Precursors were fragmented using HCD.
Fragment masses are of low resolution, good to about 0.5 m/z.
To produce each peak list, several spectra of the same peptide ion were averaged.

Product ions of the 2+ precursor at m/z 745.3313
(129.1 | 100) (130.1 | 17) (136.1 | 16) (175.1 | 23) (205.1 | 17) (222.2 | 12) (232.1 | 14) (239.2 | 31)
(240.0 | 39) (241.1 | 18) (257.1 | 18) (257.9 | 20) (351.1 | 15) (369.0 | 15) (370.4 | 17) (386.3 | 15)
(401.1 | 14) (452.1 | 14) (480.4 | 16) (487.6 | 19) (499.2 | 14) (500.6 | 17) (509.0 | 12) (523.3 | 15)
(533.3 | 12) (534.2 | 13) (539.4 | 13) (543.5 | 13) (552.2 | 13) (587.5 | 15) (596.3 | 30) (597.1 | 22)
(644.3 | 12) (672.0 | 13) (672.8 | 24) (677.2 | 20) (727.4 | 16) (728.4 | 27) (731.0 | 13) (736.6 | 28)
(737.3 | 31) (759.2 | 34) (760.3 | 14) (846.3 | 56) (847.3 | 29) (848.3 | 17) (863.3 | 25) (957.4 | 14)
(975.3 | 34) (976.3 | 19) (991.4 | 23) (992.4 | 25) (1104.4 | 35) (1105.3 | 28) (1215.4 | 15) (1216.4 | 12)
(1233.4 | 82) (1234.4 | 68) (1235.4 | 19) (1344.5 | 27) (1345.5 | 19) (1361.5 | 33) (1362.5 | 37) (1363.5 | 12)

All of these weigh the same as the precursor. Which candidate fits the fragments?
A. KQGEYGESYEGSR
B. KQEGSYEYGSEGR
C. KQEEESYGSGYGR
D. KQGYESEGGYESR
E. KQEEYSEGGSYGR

Final answer: C, KQEEESYGSGYGR. Ion types: b and y; matched: 4 for A, 8 for B, 15 for C, 4 for D and 10 for E.

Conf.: very high
What each peak is:
136.1,immonium Y
175.1,y1
232.1,y2
239.2,b2-H2O
240.0,b2-NH3
257.1,b2
369.0,b3-NH3
452.1,y4
596.3,y6
644.3,b5
737.3,precursor-NH3^2
759.2,y7
760.3,y7 13C
846.3,y8
847.3,y8 13C
957.4,y9-H2O
975.3,y9
976.3,y9 13C
1104.4,y10
1105.3,y10 13C
1215.4,y11-H2O
1233.4,y11
1234.4,y11 13C
1344.5,y12-NH3
1345.5,y12-NH3 13C
1361.5,y12